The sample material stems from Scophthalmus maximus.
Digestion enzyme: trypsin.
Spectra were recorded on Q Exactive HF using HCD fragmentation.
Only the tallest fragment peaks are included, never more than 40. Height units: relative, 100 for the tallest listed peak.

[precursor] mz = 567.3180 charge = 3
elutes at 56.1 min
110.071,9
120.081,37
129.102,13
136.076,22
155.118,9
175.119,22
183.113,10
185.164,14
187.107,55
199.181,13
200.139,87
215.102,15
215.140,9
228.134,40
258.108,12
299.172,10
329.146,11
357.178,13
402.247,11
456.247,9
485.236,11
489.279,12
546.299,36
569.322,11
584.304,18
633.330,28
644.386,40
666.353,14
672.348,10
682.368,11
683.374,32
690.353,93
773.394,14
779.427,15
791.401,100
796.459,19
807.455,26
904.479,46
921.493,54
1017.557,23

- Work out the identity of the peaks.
  175.12 = y1, 200.14 = a2, 215.14 = int IT, 228.13 = b2, 258.11 = int AGE, 299.17 = b3, 357.18 = int AGEV, 402.25 = y4, 485.24 = b5, 489.28 = y5, 546.30 = y6, 584.30 = b6, 633.33 = y7, 672.35 = y8-H2O, 683.37 = b7, 690.35 = y8, 773.39 = y9-H2O, 779.43 = b8-NH3, 791.40 = y9, 796.46 = b8, 904.48 = y10

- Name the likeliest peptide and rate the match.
  NIAGEVVLITGSGSGIGR, confident
Likely interfering peptide: DVNYGWLIR (2+, m/z 568.30): 215.10 = b2, 329.15 = b3, 644.39 = y5, 807.46 = y6, 921.49 = y7